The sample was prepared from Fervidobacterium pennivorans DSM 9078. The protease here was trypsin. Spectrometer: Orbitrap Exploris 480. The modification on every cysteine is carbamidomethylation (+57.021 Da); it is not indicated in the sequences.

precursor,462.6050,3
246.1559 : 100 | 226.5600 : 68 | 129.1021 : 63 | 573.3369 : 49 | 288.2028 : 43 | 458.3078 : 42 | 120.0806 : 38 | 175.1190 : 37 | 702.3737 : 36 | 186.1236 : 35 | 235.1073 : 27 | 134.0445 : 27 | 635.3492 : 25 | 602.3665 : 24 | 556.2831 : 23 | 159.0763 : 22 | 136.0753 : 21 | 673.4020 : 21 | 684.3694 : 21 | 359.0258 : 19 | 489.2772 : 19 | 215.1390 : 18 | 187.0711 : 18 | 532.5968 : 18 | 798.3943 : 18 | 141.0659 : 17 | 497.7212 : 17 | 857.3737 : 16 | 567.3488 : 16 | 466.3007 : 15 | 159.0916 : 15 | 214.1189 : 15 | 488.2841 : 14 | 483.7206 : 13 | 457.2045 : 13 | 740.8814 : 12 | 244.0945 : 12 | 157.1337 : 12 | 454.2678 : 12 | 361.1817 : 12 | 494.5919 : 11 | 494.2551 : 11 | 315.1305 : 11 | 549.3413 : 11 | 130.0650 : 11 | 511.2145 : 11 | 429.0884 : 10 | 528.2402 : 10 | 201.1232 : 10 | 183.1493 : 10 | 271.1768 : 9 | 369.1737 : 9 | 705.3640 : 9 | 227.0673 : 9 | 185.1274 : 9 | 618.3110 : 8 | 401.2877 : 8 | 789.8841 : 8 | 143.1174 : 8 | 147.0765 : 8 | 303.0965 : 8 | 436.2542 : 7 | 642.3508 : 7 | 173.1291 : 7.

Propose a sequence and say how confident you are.
1. ELKITVEDGILR	very high

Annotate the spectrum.
* 573.34 = y5+
* 288.20 = y2+
* 458.31 = y4+
* 175.12 = y1+
* 702.37 = y6+
* 684.37 = y6-H2O+
* 215.14 = a2+
* 567.35 = b5-H2O+
* 466.30 = b4-H2O+
* 271.18 = y2-NH3+
* 401.29 = y3+